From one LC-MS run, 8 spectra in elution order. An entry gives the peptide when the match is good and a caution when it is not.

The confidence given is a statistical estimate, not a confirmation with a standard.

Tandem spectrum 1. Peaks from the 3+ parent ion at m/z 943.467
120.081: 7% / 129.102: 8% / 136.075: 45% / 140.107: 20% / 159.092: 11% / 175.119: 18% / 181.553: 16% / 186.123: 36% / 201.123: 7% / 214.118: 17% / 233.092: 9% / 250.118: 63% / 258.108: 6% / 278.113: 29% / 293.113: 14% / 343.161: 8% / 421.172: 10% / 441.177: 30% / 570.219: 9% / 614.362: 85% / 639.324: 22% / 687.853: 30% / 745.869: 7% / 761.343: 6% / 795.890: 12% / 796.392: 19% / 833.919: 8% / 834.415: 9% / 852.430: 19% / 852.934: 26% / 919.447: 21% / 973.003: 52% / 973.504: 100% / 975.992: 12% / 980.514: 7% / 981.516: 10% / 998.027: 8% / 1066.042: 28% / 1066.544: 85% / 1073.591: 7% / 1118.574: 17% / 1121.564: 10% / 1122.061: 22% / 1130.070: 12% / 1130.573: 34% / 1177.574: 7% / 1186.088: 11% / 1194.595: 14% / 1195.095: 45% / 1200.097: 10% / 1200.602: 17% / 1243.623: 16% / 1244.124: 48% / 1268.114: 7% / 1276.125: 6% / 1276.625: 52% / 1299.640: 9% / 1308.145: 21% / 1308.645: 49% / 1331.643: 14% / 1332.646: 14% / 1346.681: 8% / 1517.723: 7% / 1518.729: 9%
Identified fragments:
175.119 y1 +R
639.324 y5
980.514 y8 +LLD
1118.574 y19^2+
1200.097 y20^2+ +Y
1243.623 y21^2+ +S
1308.145 y22^2+ +E
214.118 b2 +NV
343.161 b3 +E
1299.640 y22-17^2+
186.123 a2
120.081 F immonium
136.075 Y immonium
1200.602 y20^2+ M+1
1308.645 y22^2+ M+1
Proposed peptide: NVESYTK(+57.02)LGNPTRSEDLLDYGPFR - outside chance, 30%; else another sequence or form - favoured, 70%

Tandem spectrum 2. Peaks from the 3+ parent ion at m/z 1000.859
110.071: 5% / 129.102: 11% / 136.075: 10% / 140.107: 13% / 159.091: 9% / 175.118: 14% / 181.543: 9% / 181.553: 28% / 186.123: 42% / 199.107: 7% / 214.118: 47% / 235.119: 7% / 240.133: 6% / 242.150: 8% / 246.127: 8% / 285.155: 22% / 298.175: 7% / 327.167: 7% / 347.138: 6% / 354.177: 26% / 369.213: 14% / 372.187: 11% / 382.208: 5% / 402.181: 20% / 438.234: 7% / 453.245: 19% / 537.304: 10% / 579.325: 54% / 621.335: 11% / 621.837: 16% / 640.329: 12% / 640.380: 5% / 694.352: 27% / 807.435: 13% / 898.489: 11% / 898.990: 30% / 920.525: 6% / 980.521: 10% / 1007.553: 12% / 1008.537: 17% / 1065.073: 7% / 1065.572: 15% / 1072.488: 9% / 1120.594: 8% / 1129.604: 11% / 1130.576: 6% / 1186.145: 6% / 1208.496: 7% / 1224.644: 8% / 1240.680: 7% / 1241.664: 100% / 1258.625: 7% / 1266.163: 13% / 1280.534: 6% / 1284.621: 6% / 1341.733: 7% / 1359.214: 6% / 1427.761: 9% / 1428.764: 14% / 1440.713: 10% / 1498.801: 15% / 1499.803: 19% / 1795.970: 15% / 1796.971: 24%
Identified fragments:
175.118 y1 +R
694.352 y5
807.435 y6 +I
920.525 y7 +I
1007.553 y8 +S
1241.664 y10 +PH
621.335 y10^2+
1427.761 y12 +SV
1498.801 y13 +A
1795.970 y16 +PTV
898.489 y16^2+
1008.537 y18^2+ +GY
1065.073 y19^2+ +I
214.118 b2 +NV
285.155 b3 +A
372.187 b4 +S
1224.644 y10-17
1120.594 y20-17^2+
354.177 b4-18
453.245 b5-18
1284.621 b12-18
186.123 a2
199.107 internal-PT
235.119 internal-PH
242.150 internal-LQ
298.175 internal-PTV
347.138 internal-SVC(+57.02)
369.213 internal-PTVA
402.181 internal-C(+57.02)LQ
110.071 H immonium
136.075 Y immonium
621.837 y10^2+ M+1
1065.572 y19^2+ M+1
1428.764 y12 M+1
1499.803 y13 M+1
1796.971 y16 M+1
Proposed peptide: NVASVC(+57.02)LQIGYPTVASVPHSIINGYK(+57.02)R - favoured, 70%; else another sequence or form - outside chance, 30%

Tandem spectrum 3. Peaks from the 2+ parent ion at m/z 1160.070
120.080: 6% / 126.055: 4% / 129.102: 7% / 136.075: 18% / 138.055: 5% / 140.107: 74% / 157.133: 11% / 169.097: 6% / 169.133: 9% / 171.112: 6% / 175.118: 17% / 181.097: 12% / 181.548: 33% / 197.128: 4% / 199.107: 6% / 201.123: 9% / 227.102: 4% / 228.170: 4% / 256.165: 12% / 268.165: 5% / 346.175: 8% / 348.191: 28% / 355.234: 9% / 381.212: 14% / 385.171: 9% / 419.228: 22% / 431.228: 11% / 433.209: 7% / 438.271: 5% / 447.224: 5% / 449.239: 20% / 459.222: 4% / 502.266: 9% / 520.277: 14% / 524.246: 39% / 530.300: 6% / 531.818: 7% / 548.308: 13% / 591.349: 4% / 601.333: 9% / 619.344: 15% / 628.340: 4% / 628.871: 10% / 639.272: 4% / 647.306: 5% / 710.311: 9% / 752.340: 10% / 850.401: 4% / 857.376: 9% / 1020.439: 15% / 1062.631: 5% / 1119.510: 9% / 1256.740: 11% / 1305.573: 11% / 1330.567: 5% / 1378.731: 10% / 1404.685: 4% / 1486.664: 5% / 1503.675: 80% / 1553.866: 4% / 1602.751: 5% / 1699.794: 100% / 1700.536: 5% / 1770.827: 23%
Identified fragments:
175.118 y1 +R
524.246 y4 +SFD
639.272 y5 +D
710.311 y6 +A
857.376 y7 +F
1020.439 y8 +Y
1119.510 y9 +V
1305.573 y11 +GE
1503.675 y13 +PT
752.340 y13^2+
1602.751 y14 +V
1699.794 y15 +P
850.401 y15^2+
1770.827 y16 +A
201.123 b2 +VT
548.308 b4 +YK(+56.03)
619.344 b5 +A
346.175 b3-18
530.300 b4-18
601.333 b5-18
591.349 a5
169.097 internal-AP
169.133 internal-PV-28
171.112 internal-PT-28
181.097 internal-PT-18
197.128 internal-PV
199.107 internal-PT
228.170 internal-K(+56.03)A-28
256.165 internal-K(+56.03)A
268.165 internal-APV
348.191 internal-YK(+56.03)
385.171 internal-PTGE
419.228 internal-YK(+56.03)A
431.228 internal-TYK(+56.03)-18
449.239 internal-TYK(+56.03)
520.277 internal-TYK(+56.03)A
647.306 internal-PTGEVY
120.080 F immonium
136.075 Y immonium
Proposed peptide: VTYK(+56.03)APVPTGEVYFADSFDR selected as M+1 - probable, 90%
Protein: Calnexin (CANX, P27824)
Residues whose order the peaks leave open: V1-T2, Y3-K4, P8-T9, G10-E11, S17-D19

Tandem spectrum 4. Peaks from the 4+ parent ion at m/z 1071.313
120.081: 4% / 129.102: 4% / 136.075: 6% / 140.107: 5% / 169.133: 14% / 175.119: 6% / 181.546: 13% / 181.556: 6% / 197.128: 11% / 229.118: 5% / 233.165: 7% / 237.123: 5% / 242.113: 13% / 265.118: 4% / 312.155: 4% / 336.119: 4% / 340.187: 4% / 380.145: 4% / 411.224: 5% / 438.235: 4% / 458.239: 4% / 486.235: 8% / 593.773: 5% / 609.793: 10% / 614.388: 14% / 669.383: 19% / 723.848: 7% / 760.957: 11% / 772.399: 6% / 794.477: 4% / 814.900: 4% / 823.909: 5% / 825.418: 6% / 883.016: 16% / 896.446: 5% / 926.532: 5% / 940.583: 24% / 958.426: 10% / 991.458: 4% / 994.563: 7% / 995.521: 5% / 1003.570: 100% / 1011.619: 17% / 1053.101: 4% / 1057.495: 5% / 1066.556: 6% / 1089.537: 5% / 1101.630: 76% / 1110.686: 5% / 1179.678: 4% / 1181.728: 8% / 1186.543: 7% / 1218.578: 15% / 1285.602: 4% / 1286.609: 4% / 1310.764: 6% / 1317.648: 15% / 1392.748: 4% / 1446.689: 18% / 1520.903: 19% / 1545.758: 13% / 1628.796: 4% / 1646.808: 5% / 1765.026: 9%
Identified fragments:
614.388 y5
940.583 y8 +PTK
1011.619 y9 +A
1110.686 y10 +V
1181.728 y11 +A
1310.764 y12 +E
1520.903 y14 +PL
760.957 y14^2+
1765.026 y16 +PF
883.016 y16^2+
926.532 y17^2+ +S
1003.570 y19^2+ +PG
669.383 y19^3+
1053.101 y20^2+ +V
1101.630 y21^2+ +P
1179.678 y23^2+ +GV
772.399 b6
1089.537 b9 +GPY
1218.578 b10 +E
609.793 b10^2+
1317.648 b11 +V
1446.689 b12 +E
723.848 b12^2+
1545.758 b13 +V
1646.808 b14 +T
823.909 b14^2+
991.458 b17^2+ +YDG
129.102 y1-18
994.563 y19-18^2+
1628.796 b14-18
814.900 b14-18^2+
233.165 a2
169.133 internal-VP-28
197.128 internal-VP
229.118 internal-EV
237.123 internal-TY-28
242.113 internal-PGS
265.118 internal-TY
336.119 internal-YDG
340.187 internal-PLE
380.145 internal-TYD
411.224 internal-PLEA
438.235 internal-PVPGS
486.235 internal-PGSPF
120.081 F immonium
136.075 Y immonium
Proposed peptide: FLPREEGPYEVEVTYDGVPVPGSPFPLEAVAPTKPSK(+56.03)VK - favoured, 80%; else another sequence or form - outside chance, 20%

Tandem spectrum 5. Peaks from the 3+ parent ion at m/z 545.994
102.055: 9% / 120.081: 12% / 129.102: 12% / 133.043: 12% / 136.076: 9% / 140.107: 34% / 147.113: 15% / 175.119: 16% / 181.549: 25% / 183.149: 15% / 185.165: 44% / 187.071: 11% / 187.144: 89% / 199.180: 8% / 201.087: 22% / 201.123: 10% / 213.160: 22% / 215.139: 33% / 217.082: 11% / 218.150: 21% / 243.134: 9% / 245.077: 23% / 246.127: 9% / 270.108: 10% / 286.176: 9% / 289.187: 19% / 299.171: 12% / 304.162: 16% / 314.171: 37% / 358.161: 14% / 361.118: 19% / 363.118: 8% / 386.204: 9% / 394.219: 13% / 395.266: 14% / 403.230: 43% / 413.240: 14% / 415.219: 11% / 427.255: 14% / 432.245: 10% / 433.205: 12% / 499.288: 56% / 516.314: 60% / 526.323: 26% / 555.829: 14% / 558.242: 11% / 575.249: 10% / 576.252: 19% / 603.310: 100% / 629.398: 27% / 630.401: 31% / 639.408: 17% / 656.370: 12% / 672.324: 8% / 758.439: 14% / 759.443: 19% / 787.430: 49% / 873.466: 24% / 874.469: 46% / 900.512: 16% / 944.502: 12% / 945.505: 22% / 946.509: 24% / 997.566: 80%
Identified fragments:
175.119 y1 +R
304.162 y2 +E
433.205 y3 +E
603.310 y5 +GL
787.430 y6 +K(+56.03)
394.219 y6^2+
900.512 y7 +L
997.566 y8 +P
499.288 y8^2+
555.829 y9^2+ +L
213.160 b2 +VL
413.240 b4 +EA
526.323 b5 +L
639.408 b6 +L
185.165 a2
314.171 internal-LEA
395.266 internal-PLK(+56.03)
427.255 internal-LEAL
102.055 E immonium
Proposed peptide: VLEALLPLK(+56.03)GLEER - probable, 90%
Protein: Fatty acid synthase (FASN, P49327)
Residues whose order the peaks leave open: V1-L2, E3-A4, G10-L11

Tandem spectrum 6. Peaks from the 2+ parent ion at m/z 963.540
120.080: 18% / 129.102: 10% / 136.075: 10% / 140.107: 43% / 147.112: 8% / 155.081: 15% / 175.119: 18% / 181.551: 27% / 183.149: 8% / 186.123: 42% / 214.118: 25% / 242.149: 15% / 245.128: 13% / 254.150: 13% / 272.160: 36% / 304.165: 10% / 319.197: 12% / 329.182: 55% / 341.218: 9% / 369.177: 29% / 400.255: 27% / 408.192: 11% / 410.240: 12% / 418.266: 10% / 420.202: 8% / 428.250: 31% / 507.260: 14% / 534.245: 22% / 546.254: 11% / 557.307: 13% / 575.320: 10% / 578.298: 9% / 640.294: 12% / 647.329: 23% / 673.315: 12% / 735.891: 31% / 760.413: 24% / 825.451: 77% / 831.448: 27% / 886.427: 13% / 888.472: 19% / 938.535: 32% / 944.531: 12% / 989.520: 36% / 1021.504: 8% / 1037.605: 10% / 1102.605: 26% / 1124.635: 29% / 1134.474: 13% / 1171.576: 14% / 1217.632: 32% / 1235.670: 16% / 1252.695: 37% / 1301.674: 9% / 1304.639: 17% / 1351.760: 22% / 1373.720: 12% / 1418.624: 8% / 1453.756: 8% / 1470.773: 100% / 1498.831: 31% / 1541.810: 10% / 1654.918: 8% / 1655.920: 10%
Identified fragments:
147.112 y1 +K
319.197 y3 +AT
418.266 y4 +V
825.451 y7 +PYF
938.535 y8 +L
1037.605 y9 +V
1124.635 y10 +S
1252.695 y11 +Q
1351.760 y12 +V
1498.831 y13 +F
1654.918 y15 +GV
272.160 b2 +SK(+56.03)
329.182 b3 +G
428.250 b4 +V
575.320 b5 +F
129.102 y1-18
400.255 y4-18
1235.670 y11-17
254.150 b2-18
410.240 b4-18
557.307 b5-18
831.448 b15-17^2+
242.149 internal-K(+56.03)G
304.165 internal-GVF
341.218 internal-K(+56.03)GV
408.192 internal-PYF
507.260 internal-PYFV
578.298 internal-PYFVA
120.080 F immonium
136.075 Y immonium
1655.920 y15 M+1
Proposed peptide: SK(+56.03)GVFVQSVLPYFVATK - probable, 90%
Protein: Very-long-chain 3-oxoacyl-CoA reductase (HSD17B12, Q53GQ0)
Residues whose order the peaks leave open: S1-K2, P11-F13, A15-T16

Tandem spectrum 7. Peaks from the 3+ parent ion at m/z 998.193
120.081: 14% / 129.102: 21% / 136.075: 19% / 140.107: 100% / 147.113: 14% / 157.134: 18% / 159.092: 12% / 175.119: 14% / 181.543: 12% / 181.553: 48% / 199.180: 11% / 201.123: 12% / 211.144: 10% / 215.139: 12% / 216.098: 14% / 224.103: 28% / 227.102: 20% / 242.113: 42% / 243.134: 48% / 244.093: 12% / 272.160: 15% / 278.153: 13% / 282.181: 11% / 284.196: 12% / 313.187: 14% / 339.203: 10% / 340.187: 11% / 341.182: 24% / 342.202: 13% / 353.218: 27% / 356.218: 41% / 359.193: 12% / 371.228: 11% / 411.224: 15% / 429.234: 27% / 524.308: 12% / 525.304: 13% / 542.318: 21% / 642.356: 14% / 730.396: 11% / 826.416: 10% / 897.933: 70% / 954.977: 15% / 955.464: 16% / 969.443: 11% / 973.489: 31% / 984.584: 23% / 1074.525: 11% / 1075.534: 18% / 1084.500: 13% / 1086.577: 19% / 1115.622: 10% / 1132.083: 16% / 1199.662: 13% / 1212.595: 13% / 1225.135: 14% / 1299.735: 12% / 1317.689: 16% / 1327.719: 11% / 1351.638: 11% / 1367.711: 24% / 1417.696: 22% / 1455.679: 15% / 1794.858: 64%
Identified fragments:
147.113 y1 +K
278.153 y2 +M
826.416 y7
955.464 y8 +E
1084.500 y9 +E
1212.595 y10 +K
1455.679 y12 +NE
1794.858 y15 +PEL
897.933 y15^2+
1075.534 y18^2+ +ELI
1132.083 y19^2+ +L
1225.135 y21^2+ +SV
359.193 b4
272.160 b5^2+ +K(+56.03)
129.102 y1-18
242.113 b3-18
341.182 b4-18
525.304 b5-18
340.187 internal-IPE
342.202 internal-VLE
353.218 internal-VK(+56.03)S-18
356.218 internal-LEL
371.228 internal-VK(+56.03)S
429.234 internal-SVLE
136.075 Y immonium
Proposed peptide: ASTVK(+56.03)SVLELIPELNEKEEAYNSLMK selected as M+1 - uncertain, 40%; else another sequence or form - uncertain, 60%

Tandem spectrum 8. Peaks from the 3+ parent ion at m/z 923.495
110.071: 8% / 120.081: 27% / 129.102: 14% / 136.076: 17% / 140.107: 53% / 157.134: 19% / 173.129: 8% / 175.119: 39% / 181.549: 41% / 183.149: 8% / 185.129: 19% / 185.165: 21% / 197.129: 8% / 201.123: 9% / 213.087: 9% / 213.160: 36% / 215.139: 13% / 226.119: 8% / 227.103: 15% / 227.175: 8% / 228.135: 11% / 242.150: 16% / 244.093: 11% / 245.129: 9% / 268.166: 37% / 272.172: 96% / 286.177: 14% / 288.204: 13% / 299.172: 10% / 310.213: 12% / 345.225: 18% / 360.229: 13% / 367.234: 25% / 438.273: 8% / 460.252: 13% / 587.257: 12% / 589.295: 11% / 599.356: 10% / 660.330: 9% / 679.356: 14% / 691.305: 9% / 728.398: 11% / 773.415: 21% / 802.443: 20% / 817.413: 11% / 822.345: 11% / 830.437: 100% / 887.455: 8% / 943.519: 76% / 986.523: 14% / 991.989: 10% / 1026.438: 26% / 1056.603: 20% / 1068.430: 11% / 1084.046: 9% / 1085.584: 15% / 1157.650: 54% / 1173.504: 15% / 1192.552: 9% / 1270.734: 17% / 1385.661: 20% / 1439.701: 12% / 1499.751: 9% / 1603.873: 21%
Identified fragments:
175.119 y1 +R
345.225 y3 +AV
460.252 y4 +D
589.295 y5 +E
773.415 y6 +K(+56.03)
830.437 y7 +G
943.519 y8 +I
1056.603 y9 +I
1157.650 y10 +T
1270.734 y11 +I
213.160 b2 +VI
360.229 b3 +F
599.356 b6 +PAA
728.398 b7 +E
1385.661 b12
185.165 a2
197.129 internal-IT-18
215.139 internal-IT
227.175 internal-LI
242.150 internal-GK(+56.03)
244.093 internal-DQ
245.129 internal-FP
120.081 F immonium
Proposed peptide: VIFPAAEDK(+56.03)DQDLITIIGK(+56.03)EDAVR - probable, 85%; else another sequence or form - outside chance, 15%
Protein: Vigilin (HDLBP, Q00341)
Residues whose order the peaks leave open: V1-I2, P4-A6, D8-D12, A22-V23

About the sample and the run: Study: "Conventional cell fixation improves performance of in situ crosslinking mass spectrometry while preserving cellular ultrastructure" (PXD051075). The study covers Escherichia coli and Homo sapiens. The study tests whether pre-fixing cells with 4% formaldehyde, optionally followed by Triton X-100 permeabilization, preserves cell structure and improves in situ protein labeling and crosslinking for crosslinking mass spectrometry. These runs are monovalent NHS-ester labeling experiments in A549 lung carcinoma cells, comparing live cells with formaldehyde-fixed and fixed plus permeabilized cells, to measure the percent of the proteome labeled. Experimental condition: strain: A549; material: cells; treatment: 4% formaldehyde fixation; dose: 1 mM labeling reagent; time: 30 min labeling; medium: Ham's F-12K with 10% FBS. Peptides were produced with trypsin as the protease. Instrument and fragmentation method: Orbitrap Eclipse, HCD.